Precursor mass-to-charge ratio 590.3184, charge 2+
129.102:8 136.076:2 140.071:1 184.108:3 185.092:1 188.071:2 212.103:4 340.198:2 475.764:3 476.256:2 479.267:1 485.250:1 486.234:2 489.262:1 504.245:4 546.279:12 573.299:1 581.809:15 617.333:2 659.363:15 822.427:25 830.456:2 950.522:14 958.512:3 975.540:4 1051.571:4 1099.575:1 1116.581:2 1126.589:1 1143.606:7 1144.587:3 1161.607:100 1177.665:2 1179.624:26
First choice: QTKYLGRQW
Certainty: very high, 99%
Elemental formula: C54H82N16O14; Calculated monoisotopic mass: 1178.6196 Da; Intensity explained: 50%; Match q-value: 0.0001; Neutral mass: 1178.622 Da
Ions assigned:
129.102 8 n/a
136.076 2 imm(Y)
140.071 1 n/a
184.108 3 n/a
185.092 1 n/a
188.071 2 n/a
212.103 4 b2-H2O
340.198 2 b3-H2O
475.764 3 y7++
476.256 2 n/a
479.267 1 b8-H2O++
485.250 1 n/a
486.234 2 n/a
489.262 1 y3
504.245 4 b4-NH3
546.279 12 y4
573.299 1 n/a
581.809 15 prec-NH3++
617.333 2 b5-NH3
659.363 15 y5
822.427 25 y6
830.456 2 b7-NH3
950.522 14 y7
958.512 3 b8-NH3
975.540 4 b8
1051.571 4 y8
1099.575 1 n/a
1116.581 2 n/a
1126.589 1 n/a
1143.606 7 n/a
1144.587 3 n/a
1161.607 100 n/a
1177.665 2 n/a
1179.624 26 prec

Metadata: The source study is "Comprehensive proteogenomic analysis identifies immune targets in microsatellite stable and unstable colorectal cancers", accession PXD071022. Sample organism: Homo sapiens. Protease digestion: not performed. The measurements were made on Orbitrap Ascend.